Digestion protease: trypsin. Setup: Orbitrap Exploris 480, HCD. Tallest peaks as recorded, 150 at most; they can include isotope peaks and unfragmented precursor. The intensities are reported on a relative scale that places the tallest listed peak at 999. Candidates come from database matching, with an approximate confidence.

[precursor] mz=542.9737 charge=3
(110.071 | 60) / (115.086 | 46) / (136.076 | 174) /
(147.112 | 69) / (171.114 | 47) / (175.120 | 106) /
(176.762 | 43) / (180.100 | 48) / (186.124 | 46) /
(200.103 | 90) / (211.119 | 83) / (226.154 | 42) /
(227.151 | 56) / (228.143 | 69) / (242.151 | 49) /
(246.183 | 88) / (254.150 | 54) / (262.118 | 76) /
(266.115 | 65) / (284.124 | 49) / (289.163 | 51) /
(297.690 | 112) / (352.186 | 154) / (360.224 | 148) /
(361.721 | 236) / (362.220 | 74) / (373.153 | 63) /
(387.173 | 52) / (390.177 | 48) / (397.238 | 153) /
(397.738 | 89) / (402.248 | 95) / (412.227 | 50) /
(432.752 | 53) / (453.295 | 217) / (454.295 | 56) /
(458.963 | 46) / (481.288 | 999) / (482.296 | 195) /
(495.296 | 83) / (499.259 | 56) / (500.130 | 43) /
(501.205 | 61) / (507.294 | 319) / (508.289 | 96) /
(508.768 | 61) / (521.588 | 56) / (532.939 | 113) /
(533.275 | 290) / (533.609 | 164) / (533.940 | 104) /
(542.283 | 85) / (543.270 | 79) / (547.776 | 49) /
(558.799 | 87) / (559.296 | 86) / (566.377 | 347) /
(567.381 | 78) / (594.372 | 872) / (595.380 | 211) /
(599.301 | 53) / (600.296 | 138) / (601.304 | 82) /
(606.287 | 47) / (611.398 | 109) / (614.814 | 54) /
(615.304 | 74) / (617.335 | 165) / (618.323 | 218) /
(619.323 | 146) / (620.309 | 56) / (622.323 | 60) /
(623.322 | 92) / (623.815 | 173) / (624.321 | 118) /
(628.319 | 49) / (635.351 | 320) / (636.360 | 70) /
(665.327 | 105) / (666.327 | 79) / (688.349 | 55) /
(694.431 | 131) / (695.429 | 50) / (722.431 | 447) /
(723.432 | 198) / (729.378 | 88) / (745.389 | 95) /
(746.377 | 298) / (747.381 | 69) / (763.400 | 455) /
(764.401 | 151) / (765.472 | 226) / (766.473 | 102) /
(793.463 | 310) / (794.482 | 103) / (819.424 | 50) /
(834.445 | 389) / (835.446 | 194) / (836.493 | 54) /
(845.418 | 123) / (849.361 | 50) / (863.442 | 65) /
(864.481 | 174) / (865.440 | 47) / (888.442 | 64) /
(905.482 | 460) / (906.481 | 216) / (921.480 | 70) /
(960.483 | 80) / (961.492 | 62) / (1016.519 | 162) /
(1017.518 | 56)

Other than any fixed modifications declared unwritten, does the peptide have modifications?
No modifications to list.

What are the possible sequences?
1. ARPGVLQAAQQFNVK (0.99)

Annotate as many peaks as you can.
147.112: y1
246.183: y2
360.224: y3
507.294: y4
254.150: y4^2
635.351: y5
763.400: y6
834.445: y7
905.482: y8
228.143: b2
481.288: b5
594.372: b6
297.690: b6^2
722.431: b7
361.721: b7^2
793.463: b8
397.238: b8^2
432.752: b9^2
618.323: y5-17
746.377: y6-17
1016.519: y9-17
508.768: y9-17^2
211.119: b2-17
453.295: a5
566.377: a6
694.431: a7
765.472: a8
200.103: internal QA
242.151: internal LQ
262.118: internal FN
390.177: internal QFN
362.220: b7^2 iso1
397.738: b8^2 iso1
454.295: a5 iso1
482.296: b5 iso1
567.381: a6 iso1
595.380: b6 iso1
619.323: y5-17 iso1
636.360: y5 iso1
695.429: a7 iso1
723.432: b7 iso1
747.381: y6-17 iso1
764.401: y6 iso1
766.473: a8 iso1
835.446: y7 iso1
906.481: y8 iso1
1017.518: y9-17 iso1

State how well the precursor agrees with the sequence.
Since the calculated m/z is 542.9740, the error works out to -0.6 ppm.